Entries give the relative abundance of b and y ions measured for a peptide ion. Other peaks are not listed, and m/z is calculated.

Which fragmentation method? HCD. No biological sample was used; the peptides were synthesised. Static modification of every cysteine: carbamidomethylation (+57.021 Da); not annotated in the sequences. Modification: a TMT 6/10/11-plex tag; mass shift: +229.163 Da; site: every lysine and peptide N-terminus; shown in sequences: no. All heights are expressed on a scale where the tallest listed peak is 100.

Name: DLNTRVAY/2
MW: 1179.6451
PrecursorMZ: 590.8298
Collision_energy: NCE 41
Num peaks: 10
182.081 31 y1
253.118 18 y2
345.197 70 b1
415.240 48 b5 2+
458.281 53 b2
508.288 7 y4
572.324 100 b3
609.336 11 y5
723.378 13 y6
836.462 92 y7

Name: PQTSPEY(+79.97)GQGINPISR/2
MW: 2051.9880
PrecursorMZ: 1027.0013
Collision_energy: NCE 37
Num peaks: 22
175.119 77 y1
262.151 39 y2
455.282 88 b2
472.288 99 y4
556.329 66 b3
586.331 42 y5
643.361 100 b4
699.415 11 y6
756.436 27 y7
869.457 28 b6
941.516 23 y9
1112.486 12 b7
1169.508 8 b8
1184.546 11 y10
1297.566 10 b9
1354.588 20 b10
1410.641 46 y12
1467.672 9 b11
1497.673 20 y13
1581.715 22 b12
1598.721 12 y14
1878.884 12 b15

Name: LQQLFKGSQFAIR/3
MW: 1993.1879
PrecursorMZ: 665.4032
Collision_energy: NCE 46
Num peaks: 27
175.119 100 y1
288.203 10 y2
343.254 77 b1
359.240 12 y3
471.313 76 b2
506.309 16 y4
568.343 6 y8 2+
599.371 86 b3
608.895 21 b6 2+
634.367 8 y5
637.405 13 b7 2+
641.877 7 y9 2+
680.921 19 b8 2+
698.419 5 y10 2+
712.456 41 b4
721.399 12 y6
744.951 31 b9 2+
762.448 5 y11 2+
778.421 44 y7
818.485 10 b10 2+
826.478 6 y12 2+
859.524 20 b5
910.545 4 b12 2+
1135.678 9 y8
1282.747 10 y9
1395.831 7 y10
1523.890 4 y11

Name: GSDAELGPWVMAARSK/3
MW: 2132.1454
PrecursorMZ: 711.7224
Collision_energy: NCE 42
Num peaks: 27
287.192 15 b1
345.727 4 y4 2+
374.224 15 b2
376.276 74 y1
381.245 5 y5 2+
446.765 3 y6 2+
463.308 50 y2
489.251 93 b3
496.300 4 y7 2+
560.288 36 b4
637.866 19 y9 2+
666.376 22 y10 2+
689.330 100 b5
690.446 4 y4
722.918 13 y11 2+
761.483 12 y5
787.440 3 y12 2+
802.414 30 b6
822.958 14 y13 2+
859.436 79 b7
892.524 17 y6
991.592 12 y7
1142.568 6 b9
1177.671 5 y8
1274.724 12 y9
1331.745 15 y10
1444.830 5 y11